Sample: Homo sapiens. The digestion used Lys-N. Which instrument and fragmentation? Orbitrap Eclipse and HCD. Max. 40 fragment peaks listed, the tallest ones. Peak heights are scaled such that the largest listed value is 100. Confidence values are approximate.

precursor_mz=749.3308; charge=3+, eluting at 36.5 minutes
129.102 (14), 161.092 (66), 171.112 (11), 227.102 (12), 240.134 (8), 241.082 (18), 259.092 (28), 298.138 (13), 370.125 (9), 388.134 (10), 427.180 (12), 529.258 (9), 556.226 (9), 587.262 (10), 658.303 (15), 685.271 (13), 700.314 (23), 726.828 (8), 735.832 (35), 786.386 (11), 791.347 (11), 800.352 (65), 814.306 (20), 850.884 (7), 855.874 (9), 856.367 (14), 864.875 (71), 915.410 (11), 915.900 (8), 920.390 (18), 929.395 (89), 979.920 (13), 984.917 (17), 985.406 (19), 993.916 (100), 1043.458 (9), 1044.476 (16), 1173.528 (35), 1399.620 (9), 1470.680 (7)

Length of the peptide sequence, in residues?
Peptide length = 20 residues.

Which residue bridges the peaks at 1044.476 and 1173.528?
Gap 129.052: glutamate (E), residue mass 129.043.

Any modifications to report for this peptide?
Negative.

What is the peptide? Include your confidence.
KEAAEEKEEEPEAEEEEVAA (99%)

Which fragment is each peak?
* 161.092 = y2
* 171.112 = int(VA)
* 227.102 = int(EP)
* 240.134 = b2-H2O
* 241.082 = int(EE-H2O)
* 259.092 = int(EE)
* 298.138 = int(PEA)
* 370.125 = int(EEE-H2O)
* 388.134 = int(EEE)
* 427.180 = int(EPEA)
* 529.258 = b5
* 556.226 = int(PEAEE)
* 587.262 = b10(2+)
* 658.303 = b6
* 700.314 = b12(2+)
* 726.828 = b13-H2O(2+)
* 735.832 = b13(2+)
* 791.347 = b14-H2O(2+)
* 800.352 = b14(2+)
* 855.874 = b15-H2O(2+)
* 856.367 = b15-NH3(2+)
* 864.875 = b15(2+)
* 920.390 = b16-H2O(2+)
* 929.395 = b16(2+)
* 984.917 = b17-H2O(2+)
* 985.406 = b17-NH3(2+)
* 993.916 = b17(2+)
* 1043.458 = b18(2+)
* 1044.476 = b9
* 1173.528 = b10
* 1399.620 = b12

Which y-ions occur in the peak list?
y2.

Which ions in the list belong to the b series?
b5, b6, b9, b10, b12, b13, b14, b15, b16, b17 and b18.

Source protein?
Neurofilament medium polypeptide (NEFM, P07197), residues 489 to 508.